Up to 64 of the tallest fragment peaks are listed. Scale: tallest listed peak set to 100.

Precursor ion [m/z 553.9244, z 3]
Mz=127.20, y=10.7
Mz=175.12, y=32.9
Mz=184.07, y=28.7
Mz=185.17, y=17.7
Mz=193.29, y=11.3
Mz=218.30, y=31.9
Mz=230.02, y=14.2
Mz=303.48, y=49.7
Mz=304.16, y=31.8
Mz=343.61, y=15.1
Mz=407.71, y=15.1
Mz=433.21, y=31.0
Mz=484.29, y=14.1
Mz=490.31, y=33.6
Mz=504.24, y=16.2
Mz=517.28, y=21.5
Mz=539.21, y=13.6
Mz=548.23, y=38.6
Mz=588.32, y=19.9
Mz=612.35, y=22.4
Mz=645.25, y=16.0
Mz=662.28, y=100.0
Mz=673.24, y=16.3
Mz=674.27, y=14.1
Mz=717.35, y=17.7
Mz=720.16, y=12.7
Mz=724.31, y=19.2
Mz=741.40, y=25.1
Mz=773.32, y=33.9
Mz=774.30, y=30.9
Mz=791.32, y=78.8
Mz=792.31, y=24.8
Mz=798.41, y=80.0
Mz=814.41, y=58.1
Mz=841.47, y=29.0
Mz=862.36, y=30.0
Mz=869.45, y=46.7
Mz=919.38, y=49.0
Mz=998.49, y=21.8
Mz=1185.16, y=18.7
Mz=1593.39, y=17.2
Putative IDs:
1) LVRDQEGAENDEER (99%)
Mods: none | Chemical formula: C65H106N22O29 | Theoretical neutral mass: 1658.7496 Da | Cleavages seen: 11 of 13 | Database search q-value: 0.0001 | Protein match: 26S proteasome non-ATPase regulatory subunit 11 (Rpn6, Q7KLV9) | Taxon: Drosophila melanogaster | Order not fixed by the main ion series: L1-V2, R3-D4
What each peak is:
175.12	y1
185.17	a2
304.16	y2
433.21	y3
484.29	b4
548.23	y4
612.35	b5
645.25	y5-NH3
662.28	y5
724.31	y12^2+
741.40	b6
774.30	y6-NH3
791.32	y6
798.41	b7
862.36	y7
869.45	b8
919.38	y8
998.49	b9

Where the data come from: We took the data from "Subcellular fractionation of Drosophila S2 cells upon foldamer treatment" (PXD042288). The sample was sourced from Drosophila melanogaster. Sample conditions: material: cultured cells; medium: Schneider's Drosophila medium; time: 48 h. The proteins were cleaved with trypsin. MS2 spectra: HCD, acquired on Q Exactive HF.